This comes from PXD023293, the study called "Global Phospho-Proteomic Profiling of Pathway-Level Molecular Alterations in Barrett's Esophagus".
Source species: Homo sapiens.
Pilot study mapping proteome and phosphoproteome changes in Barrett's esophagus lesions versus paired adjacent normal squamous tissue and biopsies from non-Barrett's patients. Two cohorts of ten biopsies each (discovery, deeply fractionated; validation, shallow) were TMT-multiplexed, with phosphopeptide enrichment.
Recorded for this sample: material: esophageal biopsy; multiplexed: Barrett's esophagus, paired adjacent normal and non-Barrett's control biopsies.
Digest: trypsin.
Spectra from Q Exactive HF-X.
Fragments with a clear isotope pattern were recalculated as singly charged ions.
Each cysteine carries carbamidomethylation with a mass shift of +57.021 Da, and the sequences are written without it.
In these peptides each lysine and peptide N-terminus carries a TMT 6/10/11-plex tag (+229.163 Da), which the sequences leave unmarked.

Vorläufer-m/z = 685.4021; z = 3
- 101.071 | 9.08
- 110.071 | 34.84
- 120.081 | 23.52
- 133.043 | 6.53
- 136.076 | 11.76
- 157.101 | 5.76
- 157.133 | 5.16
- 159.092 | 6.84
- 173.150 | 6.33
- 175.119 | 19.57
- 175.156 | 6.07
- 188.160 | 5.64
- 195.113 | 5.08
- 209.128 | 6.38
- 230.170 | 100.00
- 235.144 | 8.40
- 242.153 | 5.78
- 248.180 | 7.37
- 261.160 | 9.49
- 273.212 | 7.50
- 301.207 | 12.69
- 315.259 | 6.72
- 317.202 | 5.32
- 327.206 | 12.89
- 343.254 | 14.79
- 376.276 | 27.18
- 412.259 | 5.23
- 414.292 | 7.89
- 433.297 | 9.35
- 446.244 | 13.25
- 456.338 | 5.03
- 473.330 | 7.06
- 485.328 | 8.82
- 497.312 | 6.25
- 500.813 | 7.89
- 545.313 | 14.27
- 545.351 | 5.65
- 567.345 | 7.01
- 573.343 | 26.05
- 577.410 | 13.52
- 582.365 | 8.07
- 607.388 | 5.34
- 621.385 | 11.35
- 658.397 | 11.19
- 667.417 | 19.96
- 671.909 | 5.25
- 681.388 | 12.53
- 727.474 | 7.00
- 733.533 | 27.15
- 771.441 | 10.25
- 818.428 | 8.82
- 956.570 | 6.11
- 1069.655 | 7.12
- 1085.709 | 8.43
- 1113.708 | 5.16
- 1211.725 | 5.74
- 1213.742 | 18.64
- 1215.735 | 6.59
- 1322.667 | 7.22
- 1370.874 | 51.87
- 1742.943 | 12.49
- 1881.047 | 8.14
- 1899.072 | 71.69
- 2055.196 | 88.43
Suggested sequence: SEVLCFLQDKK (prob. 90%)
PTMs: only the fixed ones; Share of listed intensity explained: 27%; Backbone bonds with an ion: 8 of 10; Protein match: BTB/POZ domain-containing protein KCTD14 (KCTD14, Q9BQ13); Location: 183-193; Order taken from the database: L7-D9
Peak labels: 376.28 [y1+] | 733.53 [y2+] | 545.35 [y5++] | 317.20 [b1+] | 446.24 [b2+] | 545.31 [b3+] | 658.40 [b4+] | 818.43 [b5+] | 101.07 [Q immonium] | 120.08 [F immonium] | 133.04 [C(cam) immonium] | 230.17 [cleaved tag]